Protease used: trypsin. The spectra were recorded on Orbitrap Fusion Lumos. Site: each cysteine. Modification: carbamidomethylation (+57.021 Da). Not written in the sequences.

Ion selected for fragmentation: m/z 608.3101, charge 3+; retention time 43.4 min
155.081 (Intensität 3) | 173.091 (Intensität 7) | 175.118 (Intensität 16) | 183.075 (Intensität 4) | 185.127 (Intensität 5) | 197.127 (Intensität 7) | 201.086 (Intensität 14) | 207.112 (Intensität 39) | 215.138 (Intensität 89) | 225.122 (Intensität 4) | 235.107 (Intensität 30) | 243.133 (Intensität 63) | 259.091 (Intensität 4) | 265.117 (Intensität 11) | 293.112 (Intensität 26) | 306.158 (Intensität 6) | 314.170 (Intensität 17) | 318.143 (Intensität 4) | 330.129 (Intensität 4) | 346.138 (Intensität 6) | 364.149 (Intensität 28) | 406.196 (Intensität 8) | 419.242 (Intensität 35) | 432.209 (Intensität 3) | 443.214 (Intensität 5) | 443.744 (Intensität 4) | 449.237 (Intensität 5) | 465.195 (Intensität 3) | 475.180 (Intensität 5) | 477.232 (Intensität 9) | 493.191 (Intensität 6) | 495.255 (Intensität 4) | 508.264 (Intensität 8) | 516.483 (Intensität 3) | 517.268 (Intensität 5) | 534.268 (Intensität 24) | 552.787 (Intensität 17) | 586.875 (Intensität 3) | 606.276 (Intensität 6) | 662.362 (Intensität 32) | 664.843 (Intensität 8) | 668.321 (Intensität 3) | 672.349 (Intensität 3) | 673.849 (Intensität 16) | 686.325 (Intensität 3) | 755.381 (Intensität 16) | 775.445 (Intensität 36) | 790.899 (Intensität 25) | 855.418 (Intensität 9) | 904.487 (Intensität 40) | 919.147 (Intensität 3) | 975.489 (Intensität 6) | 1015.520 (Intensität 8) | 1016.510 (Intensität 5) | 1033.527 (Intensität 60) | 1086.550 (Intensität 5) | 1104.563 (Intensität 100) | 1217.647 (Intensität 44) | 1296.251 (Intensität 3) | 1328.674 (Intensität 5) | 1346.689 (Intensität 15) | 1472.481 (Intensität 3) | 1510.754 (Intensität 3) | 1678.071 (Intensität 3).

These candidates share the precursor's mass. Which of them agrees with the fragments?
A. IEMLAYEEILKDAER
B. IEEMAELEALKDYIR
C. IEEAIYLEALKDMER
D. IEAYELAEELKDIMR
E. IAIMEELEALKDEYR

D, IEAYELAEELKDIMR. How many b and y ions match? 4 for A, 4 for B, 7 for C, 21 for D and 3 for E.

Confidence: 99%
Peak annotations: internal EA-CO = 173.091, y1 = 175.118, internal EA-H2O = 183.075, internal LA = 185.127, internal EA = 201.086, internal AY-CO = 207.112, a2 = 215.138, b2-H2O = 225.122, internal AY = 235.107, b2 = 243.133, internal EE = 259.091, internal YE-CO = 265.117, internal YE = 293.112, y2 = 306.158, b3 = 314.170, internal AEE = 330.129, internal EAY-H2O = 346.138, internal EAY = 364.149, internal YEL = 406.196, y3 = 419.242, internal ELAE = 443.214, y7-H2O²⁺ = 443.744, a4 = 449.237, b4 = 477.232, internal EAYE = 493.191, y8-H2O²⁺ = 508.264, y8²⁺ = 517.268, y4 = 534.268, y9²⁺ = 552.787, b5 = 606.276, y5 = 662.362, y11-H2O²⁺ = 664.843, y11²⁺ = 673.849, y12²⁺ = 755.381, y6 = 775.445, y13²⁺ = 790.899, y14²⁺ = 855.418, y7 = 904.487, y8-H2O = 1015.520, y8-NH3 = 1016.510, y8 = 1033.527, y9-H2O = 1086.550, y9 = 1104.563, y10 = 1217.647, y11-H2O = 1328.674, y11 = 1346.689